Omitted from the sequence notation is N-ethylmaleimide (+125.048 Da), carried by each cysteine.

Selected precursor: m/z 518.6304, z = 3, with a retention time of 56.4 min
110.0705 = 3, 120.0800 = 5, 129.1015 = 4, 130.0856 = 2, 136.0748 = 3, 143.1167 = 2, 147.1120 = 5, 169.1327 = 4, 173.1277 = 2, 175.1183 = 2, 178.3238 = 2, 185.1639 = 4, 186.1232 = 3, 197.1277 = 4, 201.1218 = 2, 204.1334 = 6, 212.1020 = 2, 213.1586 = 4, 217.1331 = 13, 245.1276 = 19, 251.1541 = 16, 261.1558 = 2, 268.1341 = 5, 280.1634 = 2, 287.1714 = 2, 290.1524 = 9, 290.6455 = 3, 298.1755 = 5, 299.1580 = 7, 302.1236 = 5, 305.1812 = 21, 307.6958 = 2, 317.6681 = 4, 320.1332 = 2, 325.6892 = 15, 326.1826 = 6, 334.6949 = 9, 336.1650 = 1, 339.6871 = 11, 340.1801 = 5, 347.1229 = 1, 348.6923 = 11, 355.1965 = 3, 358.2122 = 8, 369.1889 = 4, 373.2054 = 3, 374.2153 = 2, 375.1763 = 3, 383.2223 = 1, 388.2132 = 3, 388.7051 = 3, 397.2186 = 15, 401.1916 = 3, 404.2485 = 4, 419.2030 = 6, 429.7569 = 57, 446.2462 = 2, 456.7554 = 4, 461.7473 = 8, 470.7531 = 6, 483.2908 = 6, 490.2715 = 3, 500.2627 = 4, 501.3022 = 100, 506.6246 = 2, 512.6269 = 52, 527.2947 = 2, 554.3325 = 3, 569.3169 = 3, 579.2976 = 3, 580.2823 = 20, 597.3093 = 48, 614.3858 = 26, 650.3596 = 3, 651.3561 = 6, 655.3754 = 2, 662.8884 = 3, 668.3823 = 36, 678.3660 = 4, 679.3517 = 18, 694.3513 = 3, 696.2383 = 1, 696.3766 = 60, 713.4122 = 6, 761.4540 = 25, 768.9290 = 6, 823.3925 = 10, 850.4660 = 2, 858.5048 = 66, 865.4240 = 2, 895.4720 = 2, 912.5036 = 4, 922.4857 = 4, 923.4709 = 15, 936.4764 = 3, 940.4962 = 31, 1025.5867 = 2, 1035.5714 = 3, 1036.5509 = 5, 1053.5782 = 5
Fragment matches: {"501.3022": "y5", "858.5048": "y8", "696.3766": "b6", "429.7569": "y8^2+", "512.6269": "p-H2O^3+", "597.3093": "b5", "668.3823": "a6", "940.4962": "b8", "614.3858": "y6", "761.4540": "y7", "305.1812": "y3", "580.2823": "b5-NH3", "245.1276": "int. PF", "679.3517": "b6-NH3", "251.1541": "y5^2+", "923.4709": "b8-NH3", "397.2186": "b7^2+", "217.1331": "int. PF-CO", "339.6871": "b6-H2O^2+", "348.6923": "b6^2+", "290.1524": "b5-H2O^2+", "358.2122": "int. PFI", "461.7473": "b8-H2O^2+", "299.1580": "b5^2+", "470.7531": "b8^2+", "204.1334": "y2", "483.2908": "y5-H2O", "713.4122": "y13^2+", "340.1801": "b6-NH3^2+", "1053.5782": "b9", "298.1755": "int. PVT", "147.1120": "y1", "1036.5509": "b9-NH3", "120.0800": "immonium F", "197.1277": "int. VP", "922.4857": "b8-H2O", "129.1015": "y1-H2O", "678.3660": "b6-H2O", "912.5036": "a8", "169.1327": "int. VP-CO", "369.1889": "b3-NH3", "404.2485": "y4", "388.7051": "b7-NH3^2+", "662.8884": "y12^2+", "579.2976": "b5-H2O", "388.2132": "b7-H2O^2+", "1035.5714": "b9-H2O", "290.6455": "b5-NH3^2+", "355.1965": "int. PVTG", "186.1232": "y2-H2O", "554.3325": "int. PFIPV", "569.3169": "a5", "1025.5867": "a9", "201.1218": "int. VT", "212.1020": "b2-H2O", "527.2947": "b9^2+", "655.3754": "int. PFIPVT", "130.0856": "y1-NH3", "173.1277": "int. VT-CO", "280.1634": "int. PVT-H2O", "287.1714": "y3-H2O", "307.6958": "y6^2+"}
Interpretation: QTRPNVPFIPVTGK
Match confidence: very strong, 99%
Competing matches: nothing close
Modified residues: none; Formula: C71H116N20O19; Calculated monoisotopic mass: 1552.8726 Da; Mass error: -2.1 ppm; Explained intensity: 85%; Order not fixed by the main ion series: R3-N5

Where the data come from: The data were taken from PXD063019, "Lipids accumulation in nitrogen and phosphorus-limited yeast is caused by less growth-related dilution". Organisms in this study: Yarrowia lipolytica and Rhodotorula toruloides. Sample details: strain: IFO0880; material: cells; method: label-free data-dependent acquisition, Orbitrap Fusion Lumos. Peptides were generated by digestion with trypsin. The fragmentation method was HCD.